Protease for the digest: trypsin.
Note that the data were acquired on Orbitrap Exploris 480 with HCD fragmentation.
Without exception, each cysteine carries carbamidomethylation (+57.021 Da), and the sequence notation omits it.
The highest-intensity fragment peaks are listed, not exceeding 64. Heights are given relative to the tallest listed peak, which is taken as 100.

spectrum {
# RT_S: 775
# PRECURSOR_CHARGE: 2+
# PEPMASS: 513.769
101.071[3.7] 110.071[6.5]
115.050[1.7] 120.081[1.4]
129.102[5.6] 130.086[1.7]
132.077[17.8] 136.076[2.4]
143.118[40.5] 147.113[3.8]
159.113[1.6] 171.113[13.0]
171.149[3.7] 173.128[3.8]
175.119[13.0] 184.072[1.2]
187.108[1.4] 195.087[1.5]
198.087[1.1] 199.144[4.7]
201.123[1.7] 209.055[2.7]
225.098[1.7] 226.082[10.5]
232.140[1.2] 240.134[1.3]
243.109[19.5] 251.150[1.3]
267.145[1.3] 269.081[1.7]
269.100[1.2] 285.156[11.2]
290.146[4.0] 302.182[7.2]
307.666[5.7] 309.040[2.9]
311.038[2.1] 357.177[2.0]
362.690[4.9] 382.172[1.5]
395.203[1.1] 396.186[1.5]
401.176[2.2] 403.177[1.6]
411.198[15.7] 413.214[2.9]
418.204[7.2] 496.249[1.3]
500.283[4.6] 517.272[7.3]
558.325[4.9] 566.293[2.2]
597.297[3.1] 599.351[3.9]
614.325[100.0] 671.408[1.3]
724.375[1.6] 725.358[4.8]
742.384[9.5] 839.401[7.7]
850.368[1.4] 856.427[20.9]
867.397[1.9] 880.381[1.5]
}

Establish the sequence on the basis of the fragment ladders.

From precursor m/z 513.769 and charge 2+, the neutral mass comes to 1025.523 Da.

y series, read from the C-terminus, starting from water plus a proton (19.018):
y1 175.119: +156.101 = R
y2 290.146: +115.027 = D
y3 418.204: +128.058 = Q
y4 517.272: +99.068 = V
y5 614.325: +97.053 = P
y6 742.384: +128.059 = Q
y7 856.427: +114.043 = N
From the last y ion to the whole peptide (MH+): 170.10 = a gap that fits A + V, or G + L/I (order open)

b ions: N-terminus first, starting mass one proton (1.007):
b2 171.113: +170.106 = a gap that fits A + V, or G + L/I (order open)
b3 285.156: +114.043 = N
b4 413.214: +128.058 = Q

What the steps support is (170.106 Da)NQPVQDR; they leave the rest open.

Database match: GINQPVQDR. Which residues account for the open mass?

170.106 Da is GI, whose residues add up to 170.106.
The peptide's calculated mass is 1025.525 Da.

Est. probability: 0.99
Annotated peaks: 101.071 imm. Q | 143.118 a2 | 171.113 b2 | 175.119 y1 | 243.109 internal NQ | 267.145 b3-H2O | 285.156 b3 | 290.146 y2 | 307.666 y5++ | 362.690 y6-H2O++ | 395.203 b4-H2O | 396.186 b4-NH3 | 401.176 y3-NH3 | 413.214 b4 | 418.204 y3 | 517.272 y4 | 597.297 y5-NH3 | 614.325 y5 | 724.375 y6-H2O | 725.358 y6-NH3 | 742.384 y6 | 839.401 y7-NH3 | 856.427 y7